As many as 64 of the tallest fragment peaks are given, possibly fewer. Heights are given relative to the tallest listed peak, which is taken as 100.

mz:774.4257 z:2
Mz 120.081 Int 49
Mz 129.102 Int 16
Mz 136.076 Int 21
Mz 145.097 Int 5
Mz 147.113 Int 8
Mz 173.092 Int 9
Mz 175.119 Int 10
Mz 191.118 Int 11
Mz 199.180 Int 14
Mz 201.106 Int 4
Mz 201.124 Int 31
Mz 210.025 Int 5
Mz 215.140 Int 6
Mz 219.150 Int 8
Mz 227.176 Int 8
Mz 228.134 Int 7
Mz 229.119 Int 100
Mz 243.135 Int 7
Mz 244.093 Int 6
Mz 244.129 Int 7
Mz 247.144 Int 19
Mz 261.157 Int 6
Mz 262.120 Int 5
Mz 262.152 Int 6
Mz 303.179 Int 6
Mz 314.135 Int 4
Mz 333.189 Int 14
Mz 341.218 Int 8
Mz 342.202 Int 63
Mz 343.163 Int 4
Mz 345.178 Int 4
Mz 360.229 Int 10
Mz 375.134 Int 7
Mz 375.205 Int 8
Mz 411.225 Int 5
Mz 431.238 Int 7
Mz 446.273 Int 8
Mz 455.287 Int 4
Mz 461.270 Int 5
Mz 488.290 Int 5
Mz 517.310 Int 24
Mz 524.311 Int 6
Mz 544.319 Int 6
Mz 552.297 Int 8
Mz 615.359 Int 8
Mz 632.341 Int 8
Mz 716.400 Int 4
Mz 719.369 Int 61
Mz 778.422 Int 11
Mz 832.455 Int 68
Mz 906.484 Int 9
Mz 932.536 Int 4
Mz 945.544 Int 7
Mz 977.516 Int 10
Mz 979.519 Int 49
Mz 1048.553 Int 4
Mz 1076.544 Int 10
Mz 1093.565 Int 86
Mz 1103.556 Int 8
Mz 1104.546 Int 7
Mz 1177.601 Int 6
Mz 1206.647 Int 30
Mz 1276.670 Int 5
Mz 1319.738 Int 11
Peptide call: VELLNFISDAIASR
Confidence: 99%
Theoretical neutral mass: 1546.8355 Da
Precursor error: +0.9 ppm
Intensity explained: 72%
Source protein: HTH-type transcriptional regulator rot (rot, Q99TA4)
Location: 139-152
Observed mass: 1546.837 Da
Order not fixed by the main ion series: V1-E2
Labelled peaks: b2 = 229.119 | y10 = 1093.565 | y8 = 832.455 | b3 = 342.202 | y7 = 719.369 | Imm-F = 120.081 | y9 = 979.519 | a2 = 201.124 | y11 = 1206.647 | y5 = 517.310 | y3 = 333.189 | int LL-CO = 199.180 | y12 = 1319.738 | y1 = 175.119 | y10-NH3 = 1076.544 | y4 = 446.273 | y6 = 632.341 | int LLN = 341.218 | int LL = 227.176 | int LNF = 375.205 | int LN = 228.134 | int EL = 243.135 | int EL-CO = 215.140 | y2 = 262.152 | int NF = 262.120 | int LLNF = 488.290 | b4 = 455.287 | b6 = 716.400

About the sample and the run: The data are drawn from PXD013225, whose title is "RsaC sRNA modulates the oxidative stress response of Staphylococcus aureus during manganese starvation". Taxon: Staphylococcus aureus. The sample: material: cytoplasmic proteins; method: label-free nanoLC-MS/MS. Peptides were produced with trypsin as the protease.